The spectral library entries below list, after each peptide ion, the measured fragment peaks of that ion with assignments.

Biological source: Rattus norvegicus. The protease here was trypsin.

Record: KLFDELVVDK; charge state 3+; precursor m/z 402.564
[
262.140	999 "y2";
129.102	784 "y1-H2O";
147.113	697 "y1";
361.208	497 "y3";
130.086	411 "y1-NH3";
120.081	382 "imm. F";
460.276	313 "y4";
102.055	180 "imm. E";
170.060	173;
171.149	165 "internal VV-CO";
633.323	164 "b5";
504.282	147 "b4";
197.165	137;
226.118	133;
392.145	127 "internal FDE";
389.255	114 "b3";
244.129	112 "y2-H2O";
103.039	103;
245.113	101 "y2-NH3";
263.103	101 "internal FD";
371.244	97 "b3-H2O";
136.076	92;
185.165	87 "internal LV-CO";
458.277	86;
159.092	84;
132.081	83;
209.092	79;
199.144	76 "internal VV";
195.113	72;
245.077	71 "internal DE";
393.224	69;
746.405	68 "b6";
605.328	64 "a5";
133.086	63;
187.107	58 "internal VD-CO";
224.176	55 "b2-H2O";
215.103	54 "internal VD";
325.224	54;
242.186	53 "b2";
214.191	51 "a2";
385.070	50;
175.119	50;
101.108	50 "a1";
261.159	48 "internal LF";
213.160	47 "internal LV";
296.631	46;
233.165	43 "internal LF-CO";
505.229	43 "internal LFDE";
110.072	43;
615.315	43 "b5-H2O";
213.123	42;
169.097	40;
486.270	38 "b4-H2O";
231.149	38;
225.159	37 "b2-NH3";
376.187	35 "internal LFD";
144.081	35;
343.198	32 "y3-H2O";
130.065	32;
345.192	31;
531.267	31;
130.050	31;
227.103	31;
573.358	30 "y5"
]
Chance of being right: 99%

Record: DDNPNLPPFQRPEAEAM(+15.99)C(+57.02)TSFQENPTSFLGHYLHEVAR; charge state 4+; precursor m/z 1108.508
[
212.103	999 "internal NP";
1081.553	351 "y9";
325.187	319 "internal PNL";
153.055	294;
133.086	289;
669.284	284 "b6";
1255.254	278 "y32+++ iso1";
887.474	258 "y7";
813.922	258 "y14++";
303.144	226;
175.119	222 "y1";
345.104	220 "b3";
120.081	214 "imm. F";
611.326	212 "y5";
184.108	206 "internal NP-CO";
539.172	204 "b5-NH3";
347.170	193;
724.410	188 "y6";
1626.840	181 "y14";
231.061	177 "b2";
652.257	175 "b6-NH3";
474.268	162 "y4";
1233.587	151;
259.118	145;
1024.532	139 "y8";
167.081	135;
556.201	134 "b5";
345.225	129 "y3";
185.081	128;
391.196	125;
1194.639	124 "y10";
215.091	123;
109.029	120;
229.129	111 "y2-NH3";
129.055	111;
195.077	108;
110.072	107 "imm. H";
440.213	104;
246.156	103 "y2";
131.070	100;
197.081	98;
175.096	95;
1428.736	95 "y12";
442.157	93 "b4";
626.340	90 "internal PPFQR";
171.065	80;
1341.707	80 "y11";
141.055	80;
185.055	78;
512.769	78 "y8++";
870.944	76 "y15++";
1117.043	76;
326.146	75 "internal NPN";
310.103	75;
1068.960	74;
241.107	71;
292.093	70;
297.192	70;
1254.919	69 "y32+++";
1227.922	69;
511.177	68;
309.119	67;
295.139	66;
203.066	66 "a2"
]
Chance of being right: 98%

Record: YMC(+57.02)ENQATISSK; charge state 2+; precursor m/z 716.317
[
219.113	999;
136.076	555 "imm. Y";
267.116	417 "a2";
321.177	322 "y3";
133.043	318 "imm. C(cam)";
147.113	148 "y1";
535.309	142 "y5";
129.102	135 "y1-H2O";
174.091	122;
234.145	120 "y2";
434.261	119 "y4";
606.346	115 "y6";
290.080	109 "internal C(+57.02)E";
848.445	92 "y8";
104.053	81 "imm. M";
130.086	79 "y1-NH3";
746.380	75;
262.086	73 "internal C(+57.02)E-CO";
243.109	72 "internal NQ";
295.111	72 "b2";
1137.519	65 "y10";
977.492	62 "y9";
149.074	57;
107.049	55;
155.081	55;
244.166	54;
1145.557	51;
397.184	49;
164.071	48;
675.342	46;
292.079	46 "internal MC(+57.02)";
404.123	42 "internal C(+57.02)EN";
240.134	40;
226.082	39;
314.145	37 "internal NQA";
119.049	37;
266.150	34;
588.308	34;
242.113	33;
421.150	33;
1048.499	32;
171.076	32;
527.246	31;
455.142	31 "b3";
640.329	31;
686.254	29;
904.445	28;
199.054	28;
283.140	28;
669.231	28;
216.134	28 "y2-H2O";
101.071	26 "imm. Q";
199.071	26;
415.193	26 "internal NQAT";
380.157	26;
201.123	26 "internal IS";
147.044	26;
102.055	26 "imm. E";
214.119	25;
532.182	25 "internal C(+57.02)ENQ";
116.017	24;
734.404	24 "y7";
354.140	23;
687.243	23
]
Chance of being right: 99%

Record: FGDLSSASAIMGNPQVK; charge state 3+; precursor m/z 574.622
[
226.118	999 "internal PQ";
120.081	949 "imm. F";
471.293	789 "y4";
642.357	649 "y6";
104.053	573 "imm. M";
773.397	495 "y7";
320.124	439 "b3";
325.187	351 "internal PQV";
110.072	306;
129.102	242 "y1-H2O";
147.113	220 "y1";
115.087	195;
201.123	185 "internal LS";
185.165	177;
246.181	173 "y2";
130.086	171 "y1-NH3";
303.112	157 "internal MGN";
228.097	138;
217.137	132;
169.133	127;
101.071	121 "imm. Q";
136.076	120;
460.182	111;
405.213	105;
205.097	104 "b2";
155.081	100;
198.124	99 "internal PQ-CO";
374.169	93;
157.134	90;
585.335	89 "y5";
380.156	87;
397.183	85 "internal GNPQ";
886.483	84 "y8";
131.082	83 "internal SA-CO";
200.139	83;
496.252	83;
511.197	79;
271.107	77;
159.076	75 "internal SA";
177.102	75 "a2";
102.055	75;
627.293	72;
436.254	71;
479.225	71;
610.267	70;
581.292	69;
357.214	69 "y3-NH3";
460.230	69;
183.112	67 "internal LS-H2O";
215.139	65;
660.297	65 "b7-H2O";
175.119	63;
738.309	62;
229.118	62 "internal DL";
365.218	61;
346.139	59;
141.066	59 "internal SA-H2O";
297.192	58;
809.403	57;
502.229	56 "b5-H2O";
407.156	56;
212.103	55 "internal NP";
807.409	55;
173.128	55 "internal LS-CO"
]
Chance of being right: 99%